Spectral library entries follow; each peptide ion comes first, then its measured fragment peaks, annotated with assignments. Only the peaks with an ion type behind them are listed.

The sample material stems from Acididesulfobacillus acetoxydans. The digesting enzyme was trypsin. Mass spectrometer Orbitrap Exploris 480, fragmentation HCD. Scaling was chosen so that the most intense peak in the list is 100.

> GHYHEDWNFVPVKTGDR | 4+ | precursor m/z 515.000
    (102.056,26) imm. E
    (110.072,15) imm. H
    (120.082,100) imm. F
    (136.076,20) imm. Y
    (159.092,40) imm. W
    (175.119,43) y1
    (195.089,29) b2
    (370.145,17) b6++
    (386.721,36) y7++
    (436.255,14) y8++
    (448.217,60) y4
    (520.207,76) b8++
    (576.317,37) y5
    (593.742,32) b9++
    (739.289,21) b6
    (772.436,95) y7
Posterior probability: 0.99

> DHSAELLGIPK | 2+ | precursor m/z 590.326
    (101.108,2) imm. K
    (102.056,3) imm. E
    (110.072,5) imm. H
    (129.103,12) y1-H2O
    (147.114,11) y1
    (225.100,16) a2
    (226.156,15) y2-H2O
    (244.167,100) y2
    (253.095,61) b2
    (322.116,6) b3-H2O
    (340.127,8) b3
    (357.251,2) y3
    (393.153,5) b4-H2O
    (401.206,2) int SAEL
    (411.165,4) b4
    (414.274,8) y4
    (512.211,3) a5
    (522.198,3) b5-H2O
    (523.807,3) y10-H2O++
    (527.357,3) y5
    (532.811,6) y10++
    (540.208,16) b5
    (581.319,16) precursor-H2O++
    (625.295,3) a6
    (635.283,4) b6-H2O
    (640.447,2) y6
    (653.292,19) b6
    (766.379,11) b7
    (769.490,5) y7
    (795.404,3) a8
    (805.388,11) b8-H2O
    (823.399,40) b8
    (840.527,10) y8
    (908.489,6) a9
    (918.475,7) b9-H2O
    (927.556,26) y9
    (936.484,15) b9
Posterior probability: 0.99

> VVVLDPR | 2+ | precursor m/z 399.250
    (158.094,1) y1-NH3
    (171.150,47) a2
    (175.120,14) y1
    (185.166,5) int VL-CO
    (199.145,28) b2
    (213.161,2) int VL
    (229.120,1) int LD
    (255.148,4) y2-NH3
    (272.173,100) y2
    (298.215,3) b3
    (326.170,1) int LDP
    (328.189,3) int VLD
    (370.175,2) y3-NH3
    (500.287,7) y4
    (599.353,30) y5
    (698.421,6) y6
Posterior probability: 0.98

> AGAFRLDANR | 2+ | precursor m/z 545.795
    (112.088,16) imm. R-NH3
    (120.082,30) imm. F
    (158.094,29) y1-NH3
    (175.120,95) y1
    (200.105,13) b3
    (272.140,16) y2-NH3
    (300.155,39) int LDA
    (360.201,80) y3
    (475.226,13) y4
    (536.786,43) precursor-H2O++
    (537.281,71) precursor-NH3++
    (588.317,29) y5
    (727.388,21) y6-NH3
    (731.388,100) b7
    (802.436,16) b8
    (874.474,25) y7-NH3
    (916.466,40) b9
Posterior probability: 0.99